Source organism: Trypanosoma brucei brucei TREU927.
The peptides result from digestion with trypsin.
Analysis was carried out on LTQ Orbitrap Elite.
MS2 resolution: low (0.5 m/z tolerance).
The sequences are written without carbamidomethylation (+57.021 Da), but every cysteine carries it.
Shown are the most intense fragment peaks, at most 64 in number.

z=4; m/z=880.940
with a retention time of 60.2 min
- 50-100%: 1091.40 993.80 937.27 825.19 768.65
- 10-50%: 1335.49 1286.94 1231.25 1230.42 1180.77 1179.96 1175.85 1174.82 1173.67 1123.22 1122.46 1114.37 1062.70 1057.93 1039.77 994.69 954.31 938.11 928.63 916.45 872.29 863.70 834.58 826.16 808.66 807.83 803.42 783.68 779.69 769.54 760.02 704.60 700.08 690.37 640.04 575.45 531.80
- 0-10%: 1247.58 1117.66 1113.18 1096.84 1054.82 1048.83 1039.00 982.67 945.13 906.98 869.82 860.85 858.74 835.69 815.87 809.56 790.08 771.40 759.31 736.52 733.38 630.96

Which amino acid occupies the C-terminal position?
It is arginine (R).

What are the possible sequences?
LHRPNM[+15.9949]SPLTDEQIEEGLRDPCLLDTLWR
Confidence: secure

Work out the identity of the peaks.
[(531.80, "b9^2+"), (575.45, "y4"), (640.04, "b11^2+"), (690.37, "y5"), (704.60, "b12^2+"), (768.65, "b13^2+"), (803.42, "y6"), (825.19, "b14^2+"), (916.45, "y7"), (937.27, "y15^2+"), (954.31, "b16^2+"), (982.67, "b17^2+"), (993.80, "y16^2+"), (1039.00, "b18^2+ or y26^3+"), (1057.93, "y17^2+"), (1062.70, "b9"), (1122.46, "y18^2+"), (1173.67, "y9"), (1174.82, "b20^2+"), (1179.96, "y19^2+"), (1230.42, "y20^2+"), (1286.94, "y21^2+"), (1335.49, "y22^2+")]

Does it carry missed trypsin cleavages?
1, located after R19.

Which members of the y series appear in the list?
y4, y5, y6, y7, y9, y15, y16, y17, y18, y19, y20, y21 and y22.